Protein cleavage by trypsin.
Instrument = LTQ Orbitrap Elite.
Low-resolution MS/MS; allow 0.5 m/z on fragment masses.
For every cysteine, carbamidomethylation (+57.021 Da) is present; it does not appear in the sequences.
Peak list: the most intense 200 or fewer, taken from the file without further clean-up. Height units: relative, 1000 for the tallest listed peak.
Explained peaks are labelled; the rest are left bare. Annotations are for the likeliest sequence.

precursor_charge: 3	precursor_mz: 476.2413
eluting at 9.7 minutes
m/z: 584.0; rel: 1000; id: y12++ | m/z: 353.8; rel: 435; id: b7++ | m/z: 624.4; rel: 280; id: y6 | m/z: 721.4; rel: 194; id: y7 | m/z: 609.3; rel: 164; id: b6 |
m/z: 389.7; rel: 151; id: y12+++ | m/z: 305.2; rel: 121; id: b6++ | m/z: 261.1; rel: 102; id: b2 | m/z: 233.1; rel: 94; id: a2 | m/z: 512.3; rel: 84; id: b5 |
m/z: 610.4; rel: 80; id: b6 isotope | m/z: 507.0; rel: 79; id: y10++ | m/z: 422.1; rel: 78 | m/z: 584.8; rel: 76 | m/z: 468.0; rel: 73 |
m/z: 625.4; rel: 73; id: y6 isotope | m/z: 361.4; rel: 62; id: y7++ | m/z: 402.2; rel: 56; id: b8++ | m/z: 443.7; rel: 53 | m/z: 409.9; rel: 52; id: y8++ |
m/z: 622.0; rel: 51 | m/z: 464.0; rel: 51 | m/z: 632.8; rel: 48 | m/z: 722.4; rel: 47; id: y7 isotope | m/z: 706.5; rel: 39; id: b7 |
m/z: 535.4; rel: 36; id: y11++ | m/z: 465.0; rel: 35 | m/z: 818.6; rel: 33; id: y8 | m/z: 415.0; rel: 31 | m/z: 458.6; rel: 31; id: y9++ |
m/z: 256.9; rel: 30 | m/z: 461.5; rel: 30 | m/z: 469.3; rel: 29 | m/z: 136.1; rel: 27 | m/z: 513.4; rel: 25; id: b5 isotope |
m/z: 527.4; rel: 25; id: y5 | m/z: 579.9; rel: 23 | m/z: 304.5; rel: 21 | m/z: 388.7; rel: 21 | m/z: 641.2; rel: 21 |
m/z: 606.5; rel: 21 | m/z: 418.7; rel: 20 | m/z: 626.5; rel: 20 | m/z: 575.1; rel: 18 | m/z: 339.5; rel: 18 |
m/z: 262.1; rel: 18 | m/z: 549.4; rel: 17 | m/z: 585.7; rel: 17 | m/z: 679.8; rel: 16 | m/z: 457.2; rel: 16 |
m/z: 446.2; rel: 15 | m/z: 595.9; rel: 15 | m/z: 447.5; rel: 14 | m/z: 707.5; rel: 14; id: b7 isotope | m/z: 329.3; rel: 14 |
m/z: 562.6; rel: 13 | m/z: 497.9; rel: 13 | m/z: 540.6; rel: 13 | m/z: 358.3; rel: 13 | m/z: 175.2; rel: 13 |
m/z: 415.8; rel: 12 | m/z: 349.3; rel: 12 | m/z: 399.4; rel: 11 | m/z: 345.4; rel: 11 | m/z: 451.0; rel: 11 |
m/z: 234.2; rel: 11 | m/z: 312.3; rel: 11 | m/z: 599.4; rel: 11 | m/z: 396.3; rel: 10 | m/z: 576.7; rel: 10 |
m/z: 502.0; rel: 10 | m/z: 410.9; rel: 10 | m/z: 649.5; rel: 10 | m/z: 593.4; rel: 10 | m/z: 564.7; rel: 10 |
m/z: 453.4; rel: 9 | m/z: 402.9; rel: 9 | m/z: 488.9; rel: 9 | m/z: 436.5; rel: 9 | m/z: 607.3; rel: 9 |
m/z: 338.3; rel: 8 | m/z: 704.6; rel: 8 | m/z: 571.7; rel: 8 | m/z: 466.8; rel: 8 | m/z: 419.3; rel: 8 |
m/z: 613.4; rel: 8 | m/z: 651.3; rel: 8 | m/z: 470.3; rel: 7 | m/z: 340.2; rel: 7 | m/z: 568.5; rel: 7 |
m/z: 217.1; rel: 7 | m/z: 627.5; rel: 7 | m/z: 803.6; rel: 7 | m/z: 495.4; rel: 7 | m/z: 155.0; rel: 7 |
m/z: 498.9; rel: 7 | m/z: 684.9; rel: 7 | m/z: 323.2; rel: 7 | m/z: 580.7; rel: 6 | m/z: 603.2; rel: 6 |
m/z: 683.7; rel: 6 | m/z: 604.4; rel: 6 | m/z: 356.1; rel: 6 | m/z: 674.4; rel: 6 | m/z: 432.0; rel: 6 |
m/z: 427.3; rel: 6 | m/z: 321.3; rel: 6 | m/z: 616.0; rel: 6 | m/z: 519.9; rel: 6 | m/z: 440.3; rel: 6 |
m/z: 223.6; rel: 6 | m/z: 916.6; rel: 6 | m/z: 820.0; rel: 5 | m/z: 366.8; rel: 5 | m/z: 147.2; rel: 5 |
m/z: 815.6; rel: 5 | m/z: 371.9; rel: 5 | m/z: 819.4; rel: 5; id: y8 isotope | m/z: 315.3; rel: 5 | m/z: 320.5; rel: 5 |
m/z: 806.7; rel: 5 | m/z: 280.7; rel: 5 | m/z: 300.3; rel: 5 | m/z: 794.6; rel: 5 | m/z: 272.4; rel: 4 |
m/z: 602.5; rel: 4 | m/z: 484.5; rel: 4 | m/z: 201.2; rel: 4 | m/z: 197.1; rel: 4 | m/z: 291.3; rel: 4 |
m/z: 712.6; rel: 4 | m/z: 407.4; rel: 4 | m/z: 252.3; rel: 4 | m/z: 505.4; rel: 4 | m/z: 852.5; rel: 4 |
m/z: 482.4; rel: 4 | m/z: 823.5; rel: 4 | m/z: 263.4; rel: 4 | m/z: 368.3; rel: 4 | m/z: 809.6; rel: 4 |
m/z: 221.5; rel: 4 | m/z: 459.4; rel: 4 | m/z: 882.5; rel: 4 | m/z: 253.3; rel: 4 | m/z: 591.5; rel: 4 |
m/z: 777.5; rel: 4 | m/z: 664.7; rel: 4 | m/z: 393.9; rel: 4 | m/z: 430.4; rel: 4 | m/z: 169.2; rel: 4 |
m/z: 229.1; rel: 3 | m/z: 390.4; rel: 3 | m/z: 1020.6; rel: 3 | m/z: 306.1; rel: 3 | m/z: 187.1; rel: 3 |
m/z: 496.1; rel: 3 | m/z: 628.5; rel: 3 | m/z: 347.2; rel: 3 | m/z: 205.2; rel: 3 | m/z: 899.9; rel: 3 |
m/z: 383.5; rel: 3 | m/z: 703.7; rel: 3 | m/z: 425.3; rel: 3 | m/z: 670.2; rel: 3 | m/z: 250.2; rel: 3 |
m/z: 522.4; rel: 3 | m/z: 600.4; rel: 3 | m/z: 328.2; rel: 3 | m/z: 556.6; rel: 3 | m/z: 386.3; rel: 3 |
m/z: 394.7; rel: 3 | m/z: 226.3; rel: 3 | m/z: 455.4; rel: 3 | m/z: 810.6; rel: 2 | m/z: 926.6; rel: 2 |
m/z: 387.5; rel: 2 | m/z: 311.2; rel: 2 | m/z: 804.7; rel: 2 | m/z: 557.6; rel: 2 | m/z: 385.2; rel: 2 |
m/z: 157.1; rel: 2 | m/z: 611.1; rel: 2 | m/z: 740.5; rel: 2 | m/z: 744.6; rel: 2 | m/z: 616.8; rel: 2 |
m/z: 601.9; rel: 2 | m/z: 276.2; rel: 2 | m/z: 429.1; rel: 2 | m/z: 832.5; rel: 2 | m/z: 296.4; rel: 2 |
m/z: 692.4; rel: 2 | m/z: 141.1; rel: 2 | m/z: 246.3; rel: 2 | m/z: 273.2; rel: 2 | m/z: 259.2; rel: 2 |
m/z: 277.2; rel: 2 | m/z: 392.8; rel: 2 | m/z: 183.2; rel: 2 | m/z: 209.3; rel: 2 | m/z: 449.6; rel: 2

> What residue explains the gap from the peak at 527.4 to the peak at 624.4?
The difference is 97.0, which corresponds to proline (P), residue mass 97.1.

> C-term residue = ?
K (lysine).

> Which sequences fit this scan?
{"YPPGPPPPPGAHDK": "firm, 99%"}

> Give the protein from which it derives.
Large ribosomal subunit protein uL29m (Tb09.160.5240, Q38EM7), residues 124 to 137.

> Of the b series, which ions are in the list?
b2, b5, b6, b7 and b8.

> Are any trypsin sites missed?
Missed cleavages: none.

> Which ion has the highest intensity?
The peak at m/z 584.0 comes from y12++, that is, the last 12 residues (PGPPPPPGAHDK), charge 2+.